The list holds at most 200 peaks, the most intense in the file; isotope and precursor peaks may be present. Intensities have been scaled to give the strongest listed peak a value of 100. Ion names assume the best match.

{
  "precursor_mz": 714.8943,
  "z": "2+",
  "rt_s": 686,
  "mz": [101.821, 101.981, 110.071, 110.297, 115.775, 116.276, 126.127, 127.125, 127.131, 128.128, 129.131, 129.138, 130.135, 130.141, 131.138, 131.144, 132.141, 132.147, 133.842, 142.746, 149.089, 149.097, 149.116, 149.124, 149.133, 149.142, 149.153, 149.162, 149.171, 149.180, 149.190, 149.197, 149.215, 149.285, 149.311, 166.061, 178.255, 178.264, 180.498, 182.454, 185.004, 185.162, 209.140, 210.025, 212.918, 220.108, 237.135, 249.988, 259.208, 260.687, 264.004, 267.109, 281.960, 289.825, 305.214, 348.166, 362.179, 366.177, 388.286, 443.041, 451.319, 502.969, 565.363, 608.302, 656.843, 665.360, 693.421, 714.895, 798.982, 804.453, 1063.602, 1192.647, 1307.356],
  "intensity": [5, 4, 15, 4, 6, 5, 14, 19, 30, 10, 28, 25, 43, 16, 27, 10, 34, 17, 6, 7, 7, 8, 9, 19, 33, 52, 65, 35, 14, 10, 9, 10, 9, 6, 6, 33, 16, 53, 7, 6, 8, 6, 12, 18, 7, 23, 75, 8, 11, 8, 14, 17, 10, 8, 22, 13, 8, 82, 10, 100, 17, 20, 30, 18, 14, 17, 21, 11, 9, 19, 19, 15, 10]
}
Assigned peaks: 451.319 -> y1 +K[TMTpro]; 565.363 -> y2 +N; 693.421 -> y3 +Q; 1063.602 -> y6 +LEQ; 1192.647 -> y7 +E; 665.360 -> y8^2+ +H; 237.135 -> b2 +VH; 366.177 -> b3 +E; 608.302 -> b5 +LE; 804.453 -> y4-17; 656.843 -> y8-17^2+; 348.166 -> b3-18; 209.140 -> a2; 714.895 -> precursor^2+; 110.071 -> immonium H; 305.214 -> tag ion; 126.127 -> reporter ion; 127.125 -> reporter ion; 127.131 -> reporter ion; 128.128 -> reporter ion; 129.131 -> reporter ion; 129.138 -> reporter ion; 130.135 -> reporter ion; 130.141 -> reporter ion; 131.138 -> reporter ion; 131.144 -> reporter ion; 132.141 -> reporter ion; 132.147 -> reporter ion
Sequence: VHELEQQNK[TMTpro] (0.99)
Molecular formula: C55[13C]7H102N16[15N]2O20; Error: +3.3 ppm; Matched intensity: 48%; Bond coverage: 7 of 8; Protein: Neurofilament light polypeptide (Nefl, P08551); Location: 108-116; Species: Mus musculus; Neutral mass: 1427.774 Da; Residues the ladder does not order: L4-E5

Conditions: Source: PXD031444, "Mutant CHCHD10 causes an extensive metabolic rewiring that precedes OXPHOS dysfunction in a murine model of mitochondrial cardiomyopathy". Material from Mus musculus was analysed. Sample details: material: heart. The proteins had been digested by trypsin. Setup: Orbitrap Fusion Lumos, HCD.